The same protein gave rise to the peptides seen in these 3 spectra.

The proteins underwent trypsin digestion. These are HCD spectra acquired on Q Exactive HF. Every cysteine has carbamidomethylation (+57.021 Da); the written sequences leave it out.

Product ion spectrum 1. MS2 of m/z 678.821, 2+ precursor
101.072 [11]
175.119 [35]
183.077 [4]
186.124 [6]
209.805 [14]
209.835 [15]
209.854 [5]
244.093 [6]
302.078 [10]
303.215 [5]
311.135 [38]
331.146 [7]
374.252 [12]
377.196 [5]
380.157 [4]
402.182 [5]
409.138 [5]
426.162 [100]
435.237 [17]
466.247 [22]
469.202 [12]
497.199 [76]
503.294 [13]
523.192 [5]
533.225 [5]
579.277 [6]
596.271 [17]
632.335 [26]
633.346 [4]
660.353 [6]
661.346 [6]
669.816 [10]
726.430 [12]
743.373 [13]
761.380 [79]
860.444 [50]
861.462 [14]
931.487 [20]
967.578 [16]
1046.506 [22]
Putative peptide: (pyro)-QAQDAVEEEAKR (99%)
Marked peaks:
101.072 [11] immonium Q
175.119 [35] y1
183.077 [4] b2
186.124 [6] unassigned
209.805 [14] unassigned
209.835 [15] unassigned
209.854 [5] unassigned
244.093 [6] internal QD
302.078 [10] unassigned
303.215 [5] y2
311.135 [38] b3
331.146 [7] unassigned
374.252 [12] y3
377.196 [5] unassigned
380.157 [4] unassigned
402.182 [5] unassigned
409.138 [5] b4-NH3
426.162 [100] b4
435.237 [17] unassigned
466.247 [22] y8²⁺
469.202 [12] a5
497.199 [76] b5
503.294 [13] y4
523.192 [5] unassigned
533.225 [5] unassigned
579.277 [6] y10-NH3²⁺
596.271 [17] b6
632.335 [26] y5
633.346 [4] unassigned
660.353 [6] unassigned
661.346 [6] unassigned
669.816 [10] prec-H2O²⁺
726.430 [12] unassigned
743.373 [13] y6-H2O
761.380 [79] y6
860.444 [50] y7
861.462 [14] unassigned
931.487 [20] y8
967.578 [16] unassigned
1046.506 [22] y9

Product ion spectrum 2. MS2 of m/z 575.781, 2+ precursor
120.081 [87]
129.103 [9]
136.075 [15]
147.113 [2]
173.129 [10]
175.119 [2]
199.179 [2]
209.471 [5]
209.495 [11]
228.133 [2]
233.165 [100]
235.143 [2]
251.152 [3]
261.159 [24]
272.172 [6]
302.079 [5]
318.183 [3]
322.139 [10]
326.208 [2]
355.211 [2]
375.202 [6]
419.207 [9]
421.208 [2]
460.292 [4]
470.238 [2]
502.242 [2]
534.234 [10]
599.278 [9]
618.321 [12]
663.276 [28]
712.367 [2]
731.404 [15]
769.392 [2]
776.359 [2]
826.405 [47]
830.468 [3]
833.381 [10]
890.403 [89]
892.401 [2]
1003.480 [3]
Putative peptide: FLGGIEDM(ox)PR (99%)
Marked peaks:
120.081 [87] immonium F
129.103 [9] unassigned
136.075 [15] unassigned
147.113 [2] unassigned
173.129 [10] unassigned
175.119 [2] y1
199.179 [2] unassigned
209.471 [5] unassigned
209.495 [11] unassigned
228.133 [2] internal LGG
233.165 [100] a2
235.143 [2] unassigned
251.152 [3] unassigned
261.159 [24] b2
272.172 [6] y2
302.079 [5] unassigned
318.183 [3] b3
322.139 [10] unassigned
326.208 [2] unassigned
355.211 [2] y3-CH4SO
375.202 [6] b4
419.207 [9] y3
421.208 [2] unassigned
460.292 [4] unassigned
470.238 [2] y4-CH4SO
502.242 [2] y9²⁺
534.234 [10] y4
599.278 [9] y5-CH4SO
618.321 [12] unassigned
663.276 [28] y5
712.367 [2] unassigned
731.404 [15] unassigned
769.392 [2] unassigned
776.359 [2] y6
826.405 [47] y8-CH4SO
830.468 [3] unassigned
833.381 [10] y7
890.403 [89] y8
892.401 [2] unassigned
1003.480 [3] y9
Likely interfering peptide: SAYVIGESGLR, 2+, precursor 576.31. Ions: b3 = 322.139, b4 = 421.208, y6 = 618.321, y7 = 731.404, y8 = 830.468

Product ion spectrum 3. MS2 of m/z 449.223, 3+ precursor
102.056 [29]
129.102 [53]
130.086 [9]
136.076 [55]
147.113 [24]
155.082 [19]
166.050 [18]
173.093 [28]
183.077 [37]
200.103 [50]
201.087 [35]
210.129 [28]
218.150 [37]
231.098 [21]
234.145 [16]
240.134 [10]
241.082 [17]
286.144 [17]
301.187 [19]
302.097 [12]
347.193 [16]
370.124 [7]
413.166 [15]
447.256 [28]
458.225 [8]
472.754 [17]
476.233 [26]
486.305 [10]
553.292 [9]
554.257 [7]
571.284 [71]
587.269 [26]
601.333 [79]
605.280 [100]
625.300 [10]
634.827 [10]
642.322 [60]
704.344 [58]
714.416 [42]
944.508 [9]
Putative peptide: KQAQDAVEEEAK (99%)
Marked peaks:
102.056 [29] immonium E
129.102 [53] y1-H2O
130.086 [9] y1-NH3
136.076 [55] unassigned
147.113 [24] y1
155.082 [19] unassigned
166.050 [18] unassigned
173.093 [28] internal EA-CO
183.077 [37] internal EA-H2O
200.103 [50] internal QA
201.087 [35] internal EA
210.129 [28] unassigned
218.150 [37] y2
231.098 [21] unassigned
234.145 [16] unassigned
240.134 [10] b2-NH3
241.082 [17] unassigned
286.144 [17] b5²⁺
301.187 [19] unassigned
302.097 [12] unassigned
347.193 [16] y3
370.124 [7] unassigned
413.166 [15] unassigned
447.256 [28] unassigned
458.225 [8] y4-H2O
472.754 [17] unassigned
476.233 [26] y4
486.305 [10] unassigned
553.292 [9] unassigned
554.257 [7] b5-NH3
571.284 [71] b5
587.269 [26] y5-H2O
601.333 [79] unassigned
605.280 [100] y5
625.300 [10] b6-NH3
634.827 [10] unassigned
642.322 [60] b6
704.344 [58] y6
714.416 [42] unassigned
944.508 [9] unassigned

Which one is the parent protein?
Small ribosomal subunit protein uS2 (rpsB, A0A3Q8CAP0, Liquorilactobacillus hordei).

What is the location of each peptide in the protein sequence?
KQAQDAVEEEAK (74-85), QAQDAVEEEAKR (75-86), FLGGIEDMPR (147-156).

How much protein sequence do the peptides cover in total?
They cover 9% of the protein, 23 of its 264 residues.